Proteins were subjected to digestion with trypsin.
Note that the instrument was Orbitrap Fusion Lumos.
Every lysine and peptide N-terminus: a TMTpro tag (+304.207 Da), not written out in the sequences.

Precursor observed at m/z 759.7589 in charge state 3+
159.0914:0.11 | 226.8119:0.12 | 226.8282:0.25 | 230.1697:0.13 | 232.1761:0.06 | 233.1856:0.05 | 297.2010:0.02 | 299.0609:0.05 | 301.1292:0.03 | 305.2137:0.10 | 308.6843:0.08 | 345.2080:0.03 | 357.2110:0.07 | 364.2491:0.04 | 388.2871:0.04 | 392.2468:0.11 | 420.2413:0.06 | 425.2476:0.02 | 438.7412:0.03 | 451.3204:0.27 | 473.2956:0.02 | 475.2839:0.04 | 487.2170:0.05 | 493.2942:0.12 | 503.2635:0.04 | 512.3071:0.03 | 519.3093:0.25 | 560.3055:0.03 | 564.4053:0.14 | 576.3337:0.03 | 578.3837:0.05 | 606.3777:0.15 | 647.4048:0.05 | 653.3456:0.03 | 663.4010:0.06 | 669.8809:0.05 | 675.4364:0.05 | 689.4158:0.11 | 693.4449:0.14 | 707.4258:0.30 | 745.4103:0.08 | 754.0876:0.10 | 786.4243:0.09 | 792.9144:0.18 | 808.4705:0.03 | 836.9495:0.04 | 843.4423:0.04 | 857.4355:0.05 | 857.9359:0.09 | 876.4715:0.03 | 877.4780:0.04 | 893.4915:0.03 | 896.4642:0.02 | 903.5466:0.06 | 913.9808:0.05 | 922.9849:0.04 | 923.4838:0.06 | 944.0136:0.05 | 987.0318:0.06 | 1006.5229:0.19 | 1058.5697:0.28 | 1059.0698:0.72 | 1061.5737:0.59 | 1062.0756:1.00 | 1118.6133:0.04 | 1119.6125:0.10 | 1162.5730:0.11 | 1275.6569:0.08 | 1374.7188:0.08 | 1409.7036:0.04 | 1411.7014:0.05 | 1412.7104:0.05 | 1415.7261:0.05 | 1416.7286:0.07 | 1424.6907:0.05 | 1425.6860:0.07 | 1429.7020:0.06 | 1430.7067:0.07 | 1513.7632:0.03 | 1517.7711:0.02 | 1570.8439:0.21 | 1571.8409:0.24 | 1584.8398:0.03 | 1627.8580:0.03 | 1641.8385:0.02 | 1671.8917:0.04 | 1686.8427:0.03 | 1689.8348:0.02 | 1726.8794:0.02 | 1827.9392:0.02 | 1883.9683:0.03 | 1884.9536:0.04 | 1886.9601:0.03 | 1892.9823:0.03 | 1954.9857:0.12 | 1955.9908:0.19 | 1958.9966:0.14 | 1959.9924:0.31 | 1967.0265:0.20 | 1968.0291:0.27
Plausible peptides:
#1 STLTPVVISNMDEIK with a sodium ion in place of a proton (+21.982 Da) (unlocalised) (very likely, 90%)
Observed mass: 2276.255 Da
Peak identities: {"305.2137": "cleaved tag", "364.2491": "a1", "392.2468": "b1", "451.3204": "y1", "475.2839": "b2-H2O", "493.2942": "b2", "564.4053": "y2", "578.3837": "a3", "606.3777": "b3", "675.4364": "y3-H2O", "689.4158": "b4-H2O", "693.4449": "y3", "707.4258": "b4", "754.0876": "p-NH3 3+", "903.5466": "b6", "1162.5730": "y7", "1275.6569": "y8", "1374.7188": "y9", "1570.8439": "y11", "1571.8409": "y11 13C", "1671.8917": "y12"}